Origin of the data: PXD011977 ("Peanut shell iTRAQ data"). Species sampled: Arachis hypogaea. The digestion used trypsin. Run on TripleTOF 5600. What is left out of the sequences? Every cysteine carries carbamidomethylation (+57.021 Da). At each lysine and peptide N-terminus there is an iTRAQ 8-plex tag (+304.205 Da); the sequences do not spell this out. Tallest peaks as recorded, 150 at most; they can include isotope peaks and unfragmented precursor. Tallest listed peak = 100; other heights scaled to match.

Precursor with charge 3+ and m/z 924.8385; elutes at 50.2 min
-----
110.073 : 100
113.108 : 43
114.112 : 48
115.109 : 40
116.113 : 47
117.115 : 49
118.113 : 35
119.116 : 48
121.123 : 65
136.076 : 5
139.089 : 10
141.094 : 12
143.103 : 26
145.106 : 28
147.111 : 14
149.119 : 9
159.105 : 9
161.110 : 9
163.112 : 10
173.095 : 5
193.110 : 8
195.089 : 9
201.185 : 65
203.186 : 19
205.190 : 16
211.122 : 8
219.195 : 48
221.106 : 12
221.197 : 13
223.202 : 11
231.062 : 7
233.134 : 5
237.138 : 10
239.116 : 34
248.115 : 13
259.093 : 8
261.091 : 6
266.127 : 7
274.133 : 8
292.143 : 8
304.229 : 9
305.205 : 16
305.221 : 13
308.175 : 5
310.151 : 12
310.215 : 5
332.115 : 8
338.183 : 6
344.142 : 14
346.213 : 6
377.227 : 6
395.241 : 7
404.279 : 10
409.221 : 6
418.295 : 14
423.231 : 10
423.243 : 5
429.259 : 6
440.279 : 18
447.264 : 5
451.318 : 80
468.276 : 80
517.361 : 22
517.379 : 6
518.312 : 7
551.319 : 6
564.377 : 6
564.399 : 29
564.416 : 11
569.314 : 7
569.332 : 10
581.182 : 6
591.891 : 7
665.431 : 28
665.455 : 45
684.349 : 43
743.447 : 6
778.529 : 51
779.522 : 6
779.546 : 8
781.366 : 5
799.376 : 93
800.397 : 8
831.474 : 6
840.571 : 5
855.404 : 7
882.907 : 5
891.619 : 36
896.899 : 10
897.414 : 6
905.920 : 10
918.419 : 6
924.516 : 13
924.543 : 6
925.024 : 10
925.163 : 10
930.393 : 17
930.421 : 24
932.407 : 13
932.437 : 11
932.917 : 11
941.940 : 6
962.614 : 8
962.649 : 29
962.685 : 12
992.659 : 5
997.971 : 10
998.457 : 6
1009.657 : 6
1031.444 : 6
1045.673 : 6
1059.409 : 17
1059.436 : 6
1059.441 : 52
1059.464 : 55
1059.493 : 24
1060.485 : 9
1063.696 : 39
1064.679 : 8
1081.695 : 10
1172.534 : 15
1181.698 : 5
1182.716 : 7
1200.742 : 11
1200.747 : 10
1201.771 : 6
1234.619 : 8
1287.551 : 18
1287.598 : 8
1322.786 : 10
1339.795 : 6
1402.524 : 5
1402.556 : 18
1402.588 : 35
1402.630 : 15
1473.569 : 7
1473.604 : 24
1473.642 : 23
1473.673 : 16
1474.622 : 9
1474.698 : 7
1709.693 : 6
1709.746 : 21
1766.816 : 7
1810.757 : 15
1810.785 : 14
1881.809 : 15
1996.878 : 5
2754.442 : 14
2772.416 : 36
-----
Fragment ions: y1 at 451.318, y2 at 564.399, y3 at 665.455, y4 at 778.529, y5 at 891.619, y6 at 962.649, y7 at 1063.696, y8 at 1200.747, y11++ at 743.447, b1 at 468.276, b2 at 569.332, b3 at 684.349, b4 at 799.376, b5 at 930.421, b6 at 1059.464, b7 at 1172.534, b8 at 1287.551, b9 at 1402.588, b10 at 1473.642, b12 at 1709.746, b13 at 1810.785, b13++ at 905.920, b14 at 1881.809, b15++ at 997.971, y7-H2O at 1045.673, y8-H2O++ at 591.891, b2-H2O at 551.319, b4-H2O at 781.366, b13-H2O++ at 896.899, b14-H2O++ at 932.437, a1 at 440.279, internal DD at 231.062, internal ME at 261.091, internal HTA at 310.151, internal VHT at 338.183, internal LDD at 344.142, internal AVHT at 409.221, internal HTAI at 423.231, imm. H at 110.073, imm. Y at 136.076, tag reporter at 113.108, tag reporter at 114.112, tag reporter at 115.109, tag reporter at 116.113, tag reporter at 117.115, tag reporter at 118.113, tag reporter at 119.116, tag reporter at 121.123
ID: YTDDMELDDAVHTAILTLK
Estimated confidence: firm, 99%
Elemental formula: C108[13C]14H198N28[15N]2O40S
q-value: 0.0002
Residues the ladder does not order: none